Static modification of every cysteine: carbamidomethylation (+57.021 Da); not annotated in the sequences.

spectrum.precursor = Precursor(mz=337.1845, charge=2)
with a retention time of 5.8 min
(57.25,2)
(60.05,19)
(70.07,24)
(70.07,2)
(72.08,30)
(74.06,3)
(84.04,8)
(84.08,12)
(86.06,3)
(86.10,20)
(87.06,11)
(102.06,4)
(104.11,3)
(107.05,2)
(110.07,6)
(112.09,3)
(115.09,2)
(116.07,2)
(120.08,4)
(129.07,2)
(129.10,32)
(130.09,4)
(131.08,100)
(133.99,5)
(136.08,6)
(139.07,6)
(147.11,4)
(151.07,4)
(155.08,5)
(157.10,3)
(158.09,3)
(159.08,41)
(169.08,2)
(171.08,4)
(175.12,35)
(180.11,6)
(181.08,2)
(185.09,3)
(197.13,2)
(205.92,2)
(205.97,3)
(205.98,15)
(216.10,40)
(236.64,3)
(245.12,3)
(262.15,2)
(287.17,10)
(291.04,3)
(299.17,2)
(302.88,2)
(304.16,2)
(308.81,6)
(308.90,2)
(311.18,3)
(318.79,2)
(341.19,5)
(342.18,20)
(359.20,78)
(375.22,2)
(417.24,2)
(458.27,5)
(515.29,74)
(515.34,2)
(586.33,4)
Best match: SAGVPSR [very strong]
PTMs: none
Chemical formula: C27H48N10O10
Matched intensity: 73%
Cleavages seen: 6 of 6
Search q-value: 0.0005
Species: Mus musculus
Stretches of unproven order: none
Matched peaks: 60.05 = a1, 70.07 = immonium P, 72.08 = immonium V, 112.09 = immonium R-NH3, 129.07 = int(AG), 129.10 = int(GV-CO), 131.08 = a2, 157.10 = int(GV), 158.09 = y1-NH3, 159.08 = b2, 175.12 = y1, 185.09 = int(PS), 197.13 = int(VP), 216.10 = b3, 245.12 = y2-NH3, 262.15 = y2, 341.19 = y3-H2O, 342.18 = y3-NH3, 359.20 = y3, 458.27 = y4, 515.29 = y5, 586.33 = y6

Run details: organism=Mus musculus. Experimental condition: treatment: IgG control pull-down. Protease for the digest: trypsin. Peptides were fragmented with HCD and the spectra were recorded on Q Exactive.